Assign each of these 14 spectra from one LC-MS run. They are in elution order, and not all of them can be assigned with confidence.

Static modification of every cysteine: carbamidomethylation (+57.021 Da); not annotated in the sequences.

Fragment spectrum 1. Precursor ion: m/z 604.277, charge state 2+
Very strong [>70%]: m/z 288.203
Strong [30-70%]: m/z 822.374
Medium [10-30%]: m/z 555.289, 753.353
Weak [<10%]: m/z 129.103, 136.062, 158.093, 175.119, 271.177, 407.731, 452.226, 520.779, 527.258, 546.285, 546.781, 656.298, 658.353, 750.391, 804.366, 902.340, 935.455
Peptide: unassigned
Measured neutral mass: 1206.539 Da

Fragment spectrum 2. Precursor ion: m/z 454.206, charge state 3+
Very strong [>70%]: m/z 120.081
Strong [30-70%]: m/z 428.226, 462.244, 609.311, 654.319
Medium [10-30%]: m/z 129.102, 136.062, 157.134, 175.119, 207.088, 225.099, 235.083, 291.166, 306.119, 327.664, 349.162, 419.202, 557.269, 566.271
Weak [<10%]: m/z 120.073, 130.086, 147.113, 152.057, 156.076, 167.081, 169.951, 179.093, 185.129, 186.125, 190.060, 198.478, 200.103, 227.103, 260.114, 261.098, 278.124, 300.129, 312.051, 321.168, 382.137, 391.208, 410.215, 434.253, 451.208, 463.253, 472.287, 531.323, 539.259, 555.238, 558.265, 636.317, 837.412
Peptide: AS[Phospho]HALFPEHSGK
Confidence: 0.99
PTMs: phosphorylation on S2 | Calculated monoisotopic mass: 1359.5973 Da | Measured neutral mass: 1359.596 Da
Peaks accounted for: immonium F at 120.081; y6 at 654.319; y4 at 428.226; b5-H3PO4 at 462.244; b6-H3PO4 at 609.311; y3 at 291.166; y1-H2O at 129.102; b4-H3PO4 at 349.162; y5 at 557.269; int(HS-H2O) at 207.088; y6(2+) at 327.664; int(HS) at 225.099; int(AL-CO) at 157.134; y5-H2O at 539.259; y1 at 147.113; int(AL) at 185.129; y4-H2O at 410.215; b3-H3PO4 at 278.124; int(PE) at 227.103; y1-NH3 at 130.086; y2-H2O at 186.125

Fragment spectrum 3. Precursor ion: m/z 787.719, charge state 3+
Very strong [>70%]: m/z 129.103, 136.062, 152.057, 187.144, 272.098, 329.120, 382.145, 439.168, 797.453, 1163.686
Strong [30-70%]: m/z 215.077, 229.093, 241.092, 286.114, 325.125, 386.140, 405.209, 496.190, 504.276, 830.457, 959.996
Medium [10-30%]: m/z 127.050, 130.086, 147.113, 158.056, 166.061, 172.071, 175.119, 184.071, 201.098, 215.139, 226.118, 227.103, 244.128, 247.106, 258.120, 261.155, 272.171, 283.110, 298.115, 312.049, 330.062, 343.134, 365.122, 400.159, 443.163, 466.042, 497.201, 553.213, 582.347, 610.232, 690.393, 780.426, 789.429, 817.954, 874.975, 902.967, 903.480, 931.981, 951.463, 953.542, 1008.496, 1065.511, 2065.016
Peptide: not identified
Measured neutral mass: 2360.135 Da

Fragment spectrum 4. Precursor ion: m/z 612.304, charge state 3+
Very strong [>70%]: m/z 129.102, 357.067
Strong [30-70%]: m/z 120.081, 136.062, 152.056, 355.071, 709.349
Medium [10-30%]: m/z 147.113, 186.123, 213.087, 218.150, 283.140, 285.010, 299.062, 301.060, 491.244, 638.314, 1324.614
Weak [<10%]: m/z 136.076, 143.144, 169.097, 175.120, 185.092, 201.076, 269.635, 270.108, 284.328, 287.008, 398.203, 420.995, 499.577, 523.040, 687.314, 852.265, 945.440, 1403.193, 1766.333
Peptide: no reliable match
Measured neutral mass: 1833.890 Da

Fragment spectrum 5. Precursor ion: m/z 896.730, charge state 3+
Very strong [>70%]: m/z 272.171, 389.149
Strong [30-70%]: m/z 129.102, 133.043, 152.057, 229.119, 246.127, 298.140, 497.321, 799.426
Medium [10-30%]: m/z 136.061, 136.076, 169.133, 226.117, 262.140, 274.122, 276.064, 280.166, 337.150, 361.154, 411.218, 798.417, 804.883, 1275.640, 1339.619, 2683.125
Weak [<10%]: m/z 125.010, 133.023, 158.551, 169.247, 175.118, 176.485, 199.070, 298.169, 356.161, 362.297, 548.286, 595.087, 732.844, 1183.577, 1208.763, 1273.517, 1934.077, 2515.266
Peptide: unassigned
Measured neutral mass: 2687.168 Da

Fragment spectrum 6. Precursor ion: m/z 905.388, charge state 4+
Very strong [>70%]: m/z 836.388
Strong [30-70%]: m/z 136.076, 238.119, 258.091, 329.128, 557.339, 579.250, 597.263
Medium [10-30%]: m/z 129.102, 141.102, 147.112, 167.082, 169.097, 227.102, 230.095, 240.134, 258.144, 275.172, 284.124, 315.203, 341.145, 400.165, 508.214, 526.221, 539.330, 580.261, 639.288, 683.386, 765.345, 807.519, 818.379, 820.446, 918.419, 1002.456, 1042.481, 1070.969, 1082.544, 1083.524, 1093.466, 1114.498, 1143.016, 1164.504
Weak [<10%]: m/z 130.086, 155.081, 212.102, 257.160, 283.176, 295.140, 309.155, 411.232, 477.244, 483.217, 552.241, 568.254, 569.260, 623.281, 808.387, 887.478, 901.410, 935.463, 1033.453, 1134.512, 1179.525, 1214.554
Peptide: unidentified
Measured neutral mass: 3617.523 Da

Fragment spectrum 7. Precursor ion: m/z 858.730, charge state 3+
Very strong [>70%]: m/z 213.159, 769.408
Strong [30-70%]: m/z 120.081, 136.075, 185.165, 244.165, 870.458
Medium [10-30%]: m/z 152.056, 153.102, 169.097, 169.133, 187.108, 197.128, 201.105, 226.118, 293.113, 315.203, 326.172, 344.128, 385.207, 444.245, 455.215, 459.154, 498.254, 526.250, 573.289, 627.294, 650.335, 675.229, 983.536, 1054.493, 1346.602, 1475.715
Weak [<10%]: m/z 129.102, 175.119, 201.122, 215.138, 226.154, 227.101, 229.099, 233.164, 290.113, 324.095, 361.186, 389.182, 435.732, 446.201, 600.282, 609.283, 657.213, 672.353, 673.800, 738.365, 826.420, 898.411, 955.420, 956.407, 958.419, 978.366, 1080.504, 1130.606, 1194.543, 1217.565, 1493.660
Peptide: no confident match
Measured neutral mass: 2573.168 Da

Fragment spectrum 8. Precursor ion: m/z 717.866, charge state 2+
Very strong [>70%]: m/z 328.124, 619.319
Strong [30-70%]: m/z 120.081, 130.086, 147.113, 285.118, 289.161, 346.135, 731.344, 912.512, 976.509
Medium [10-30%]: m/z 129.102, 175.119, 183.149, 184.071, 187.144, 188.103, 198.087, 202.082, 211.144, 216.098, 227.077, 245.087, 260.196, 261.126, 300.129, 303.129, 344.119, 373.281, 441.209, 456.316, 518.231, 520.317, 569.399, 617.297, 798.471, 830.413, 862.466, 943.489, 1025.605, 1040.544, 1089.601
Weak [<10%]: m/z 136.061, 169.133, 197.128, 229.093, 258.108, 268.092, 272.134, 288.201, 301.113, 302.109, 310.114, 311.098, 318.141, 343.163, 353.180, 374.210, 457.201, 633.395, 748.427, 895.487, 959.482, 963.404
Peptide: unidentified
Measured neutral mass: 1433.717 Da

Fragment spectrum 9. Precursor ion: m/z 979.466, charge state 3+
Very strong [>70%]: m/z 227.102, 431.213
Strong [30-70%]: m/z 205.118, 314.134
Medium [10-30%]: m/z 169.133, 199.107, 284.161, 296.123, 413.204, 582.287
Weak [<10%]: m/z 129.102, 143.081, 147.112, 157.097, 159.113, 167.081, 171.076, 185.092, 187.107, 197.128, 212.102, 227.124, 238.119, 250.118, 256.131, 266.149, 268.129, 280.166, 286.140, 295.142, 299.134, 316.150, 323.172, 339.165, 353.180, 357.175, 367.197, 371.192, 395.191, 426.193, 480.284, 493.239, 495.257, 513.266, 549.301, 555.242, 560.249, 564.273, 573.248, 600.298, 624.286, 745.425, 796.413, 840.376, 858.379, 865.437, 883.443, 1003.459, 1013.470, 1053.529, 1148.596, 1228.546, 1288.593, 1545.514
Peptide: unidentified
Measured neutral mass: 2935.376 Da

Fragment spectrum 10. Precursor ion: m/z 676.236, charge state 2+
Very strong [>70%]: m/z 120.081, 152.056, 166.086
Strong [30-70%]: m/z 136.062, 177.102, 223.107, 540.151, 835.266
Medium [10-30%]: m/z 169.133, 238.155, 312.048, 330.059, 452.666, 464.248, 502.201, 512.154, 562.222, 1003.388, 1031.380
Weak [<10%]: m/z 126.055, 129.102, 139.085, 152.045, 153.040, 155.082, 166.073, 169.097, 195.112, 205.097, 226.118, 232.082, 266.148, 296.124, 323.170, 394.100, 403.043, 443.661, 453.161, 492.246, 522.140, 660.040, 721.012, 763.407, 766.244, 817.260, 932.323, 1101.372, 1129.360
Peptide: none found
Measured neutral mass: 1350.457 Da

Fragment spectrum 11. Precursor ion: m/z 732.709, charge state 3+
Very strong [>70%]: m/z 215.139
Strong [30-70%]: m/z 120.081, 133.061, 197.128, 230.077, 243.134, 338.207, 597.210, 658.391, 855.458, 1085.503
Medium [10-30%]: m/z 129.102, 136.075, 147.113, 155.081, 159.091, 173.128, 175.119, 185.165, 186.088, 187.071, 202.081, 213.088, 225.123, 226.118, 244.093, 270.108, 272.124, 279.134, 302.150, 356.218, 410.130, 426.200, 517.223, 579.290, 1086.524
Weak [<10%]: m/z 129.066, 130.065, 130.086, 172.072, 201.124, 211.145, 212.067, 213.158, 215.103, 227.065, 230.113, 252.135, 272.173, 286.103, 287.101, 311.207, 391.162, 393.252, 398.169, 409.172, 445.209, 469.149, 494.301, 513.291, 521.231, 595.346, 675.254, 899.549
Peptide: EILVGDVGQTVDDPYTTFVK
Confidence: 0.90
PTMs: none | Calculated monoisotopic mass: 2195.0998 Da | Measured neutral mass: 2195.105 Da
Peaks accounted for: a2 at 215.139; y7 at 855.458; b2 at 243.134; immonium F at 120.081; y9 at 1085.503; b3-H2O at 338.207; y3(2+) at 197.128; y1 at 147.113; int(VGD) at 272.124; immonium Y at 136.075; y1-H2O at 129.102; b3 at 356.218; b2-H2O at 225.123; y5 at 595.346; y3 at 393.252; y4 at 494.301; y1-NH3 at 130.086

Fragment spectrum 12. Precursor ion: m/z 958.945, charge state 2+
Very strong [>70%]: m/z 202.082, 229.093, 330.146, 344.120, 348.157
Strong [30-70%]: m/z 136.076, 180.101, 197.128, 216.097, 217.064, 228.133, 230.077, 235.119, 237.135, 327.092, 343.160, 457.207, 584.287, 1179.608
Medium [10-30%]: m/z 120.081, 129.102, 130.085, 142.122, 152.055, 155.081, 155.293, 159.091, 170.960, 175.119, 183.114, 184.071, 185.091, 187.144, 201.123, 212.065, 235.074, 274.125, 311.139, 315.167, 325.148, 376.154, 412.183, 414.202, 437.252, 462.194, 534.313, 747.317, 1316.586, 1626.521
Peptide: no confident match
Measured neutral mass: 1915.875 Da

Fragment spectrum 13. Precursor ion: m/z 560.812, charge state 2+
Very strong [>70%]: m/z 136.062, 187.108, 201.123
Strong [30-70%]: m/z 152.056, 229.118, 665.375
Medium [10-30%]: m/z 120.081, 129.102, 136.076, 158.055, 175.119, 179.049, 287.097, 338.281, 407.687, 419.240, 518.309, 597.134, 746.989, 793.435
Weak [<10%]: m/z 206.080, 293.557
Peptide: DIVQFVPFR
Confidence: 0.98
PTMs: none | Calculated monoisotopic mass: 1119.6077 Da | Measured neutral mass: 1119.609 Da
Peaks accounted for: a2 at 201.123; b2 at 229.118; y5 at 665.375; y3 at 419.240; y4 at 518.309; y6 at 793.435; immonium F at 120.081; y1 at 175.119

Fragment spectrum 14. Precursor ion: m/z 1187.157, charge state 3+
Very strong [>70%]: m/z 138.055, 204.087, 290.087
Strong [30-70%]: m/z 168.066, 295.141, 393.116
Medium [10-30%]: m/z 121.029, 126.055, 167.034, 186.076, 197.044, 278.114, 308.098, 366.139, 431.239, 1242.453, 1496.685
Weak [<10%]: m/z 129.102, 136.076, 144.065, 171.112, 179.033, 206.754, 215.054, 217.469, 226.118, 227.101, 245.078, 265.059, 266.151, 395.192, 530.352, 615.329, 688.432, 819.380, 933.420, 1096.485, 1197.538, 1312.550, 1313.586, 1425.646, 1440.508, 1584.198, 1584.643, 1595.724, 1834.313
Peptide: none found
Measured neutral mass: 3558.449 Da

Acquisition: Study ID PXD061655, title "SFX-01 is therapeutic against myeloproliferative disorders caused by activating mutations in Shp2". organism=Mus musculus. Experimental condition: material: CD11b+ myeloid bone marrow cells; genotype: Ptpn11 D61G heterozygous; time: 2 h; medium: serum-free medium; extract: TiO2-enriched phosphopeptides. The enzyme used for digestion was trypsin. Mass spectrometer used: Q Exactive.